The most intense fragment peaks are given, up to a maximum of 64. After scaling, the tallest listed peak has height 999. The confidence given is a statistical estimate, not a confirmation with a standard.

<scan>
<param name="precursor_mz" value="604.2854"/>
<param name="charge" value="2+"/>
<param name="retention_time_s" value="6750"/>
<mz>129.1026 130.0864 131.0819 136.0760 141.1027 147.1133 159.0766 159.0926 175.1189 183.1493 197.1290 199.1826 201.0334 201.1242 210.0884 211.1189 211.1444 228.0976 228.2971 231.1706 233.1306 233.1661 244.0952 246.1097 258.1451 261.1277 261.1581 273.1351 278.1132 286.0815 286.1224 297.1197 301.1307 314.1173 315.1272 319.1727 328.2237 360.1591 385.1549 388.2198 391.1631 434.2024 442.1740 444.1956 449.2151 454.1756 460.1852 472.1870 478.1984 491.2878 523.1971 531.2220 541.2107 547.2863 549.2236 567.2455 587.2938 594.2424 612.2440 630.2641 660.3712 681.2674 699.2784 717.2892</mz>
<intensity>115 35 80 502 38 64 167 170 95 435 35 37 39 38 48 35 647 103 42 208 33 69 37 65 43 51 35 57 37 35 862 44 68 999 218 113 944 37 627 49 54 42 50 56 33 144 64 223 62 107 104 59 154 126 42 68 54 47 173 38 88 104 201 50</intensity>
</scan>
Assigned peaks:
231.1706: y2 +LV
328.2237: y3 +P
491.2878: y4 +Y
201.0334: b2 +C(pyrocam)G
314.1173: b3 +I
385.1549: b4 +A
472.1870: b5 +S
717.2892: b8 +SAS
454.1756: b5-18
541.2107: b6-18
612.2440: b7-18
699.2784: b8-18
286.1224: a3
444.1956: a5
131.0819: int. AS-28
159.0766: int. AS
183.1493: int. PL-28
211.1444: int. PL
228.0976: int. ASS-18
246.1097: int. ASS
136.0760: Y immonium
Best match: C(pyrocam)GIASSASYPLV (prob. 0.75)

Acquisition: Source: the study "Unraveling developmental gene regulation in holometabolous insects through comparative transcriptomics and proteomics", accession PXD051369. Organism: Bombyx mori. Recorded for this sample: material: whole animal; time: egg, freshly laid (white); stage: egg. The sample was digested using trypsin. Spectra were recorded on Orbitrap Exploris 480 using HCD fragmentation.